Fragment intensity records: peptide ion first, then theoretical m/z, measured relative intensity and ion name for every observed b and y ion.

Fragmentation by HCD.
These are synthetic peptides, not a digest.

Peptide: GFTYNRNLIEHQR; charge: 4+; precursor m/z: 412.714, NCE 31
BEGIN PEAKS
175.119 : 20 = y1
205.097 : 17 = b2
220.622 : 19 = y3(2+)
285.143 : 4 = y4(2+)
303.178 : 23 = y2
306.145 : 1 = b3
341.685 : 4 = y5(2+)
393.883 : 5 = y9(3+)
398.227 : 1 = y6(2+)
440.236 : 55 = y3
448.237 : 13 = y10(3+)
481.920 : 15 = y11(3+)
533.299 : 8 = y8(2+)
569.279 : 100 = y4
590.321 : 51 = y9(2+)
671.852 : 31 = y10(2+)
682.363 : 26 = y5
795.447 : 1 = y6
909.490 : 3 = y7
END PEAKS

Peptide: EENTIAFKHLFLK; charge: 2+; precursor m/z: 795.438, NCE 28
BEGIN PEAKS
147.113 : 26 = y1
259.092 : 7 = b2
260.197 : 32 = y2
407.265 : 10 = y3
474.183 : 28 = b4
657.408 : 32 = y5
665.843 : 11 = b11(2+)
666.395 : 33 = y11(2+)
722.385 : 12 = b12(2+)
785.503 : 25 = y6
932.572 : 38 = y7
1003.609 : 100 = y8
1116.693 : 23 = y9
END PEAKS

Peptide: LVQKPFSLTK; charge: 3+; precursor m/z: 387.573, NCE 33
BEGIN PEAKS
147.113 : 35 = y1
213.160 : 8 = b2
248.160 : 30 = y2
298.176 : 1 = y5(2+)
341.218 : 2 = b3
346.703 : 9 = y6(2+)
357.221 : 1 = b6(2+)
361.245 : 10 = y3
410.750 : 6 = y7(2+)
448.277 : 25 = y4
457.279 : 6 = b8(2+)
474.779 : 1 = y8(2+)
524.313 : 3 = y9(2+)
595.345 : 15 = y5
692.398 : 100 = y6
800.466 : 2 = b7
820.493 : 17 = y7
END PEAKS

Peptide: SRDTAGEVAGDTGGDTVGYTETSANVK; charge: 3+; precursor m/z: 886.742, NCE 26
BEGIN PEAKS
408.696 : 8 = b8(2+)
580.763 : 11 = b12(2+)
619.341 : 9 = y6
695.297 : 9 = b15(2+)
717.316 : 20 = b7
745.821 : 13 = b16(2+)
748.384 : 11 = y7
816.385 : 34 = b8
823.866 : 8 = b18(2+)
849.431 : 38 = y8
1012.495 : 18 = y9
1059.470 : 18 = b11
1069.516 : 100 = y10
1168.584 : 18 = y11
1217.539 : 8 = b13
1269.632 : 10 = y12
1274.561 : 10 = b14
END PEAKS

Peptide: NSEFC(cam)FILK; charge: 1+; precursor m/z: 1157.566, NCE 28
BEGIN PEAKS
147.113 : 6 = y1
202.082 : 25 = b2
260.197 : 16 = y2
331.125 : 34 = b3
373.281 : 32 = y3
478.193 : 46 = b4
520.349 : 59 = y4
638.224 : 55 = b5
680.380 : 59 = y5
785.292 : 100 = b6
827.448 : 56 = y6
898.376 : 87 = b7
956.491 : 18 = y7
1011.460 : 23 = b8
1043.523 : 16 = y8
END PEAKS

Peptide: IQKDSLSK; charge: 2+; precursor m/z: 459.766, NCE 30
BEGIN PEAKS
147.113 : 43 = y1
234.145 : 12 = y2
242.150 : 35 = b2
403.224 : 29 = y7(2+)
434.261 : 14 = y4
549.288 : 27 = y5
677.383 : 100 = y6
772.420 : 11 = b7
805.441 : 28 = y7
END PEAKS

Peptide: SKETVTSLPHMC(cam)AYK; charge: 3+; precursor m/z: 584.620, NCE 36
BEGIN PEAKS
147.113 : 26 = y1
216.134 : 27 = b2
310.176 : 9 = y2
345.177 : 12 = b3
381.213 : 3 = y3
405.175 : 16 = y6(2+)
453.702 : 29 = y7(2+)
541.244 : 17 = y4
545.293 : 4 = b5
672.284 : 32 = y5
809.343 : 23 = y6
906.396 : 100 = y7
1019.480 : 4 = y8
1106.512 : 12 = y9
1207.560 : 15 = y10
END PEAKS

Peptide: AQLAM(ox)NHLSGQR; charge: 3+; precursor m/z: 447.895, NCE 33
BEGIN PEAKS
175.119 : 43 = y1
200.103 : 61 = b2
303.178 : 10 = y2
313.187 : 11 = b3
349.191 : 22 = y6(2+)
360.199 : 20 = y3
406.212 : 19 = y7(2+)
447.231 : 93 = y4
448.226 : 100 = b8(2+)
479.730 : 40 = y8(2+)
515.248 : 71 = y9(2+)
560.315 : 64 = y5
571.790 : 58 = y10(2+)
697.374 : 23 = y6
811.417 : 31 = y7
END PEAKS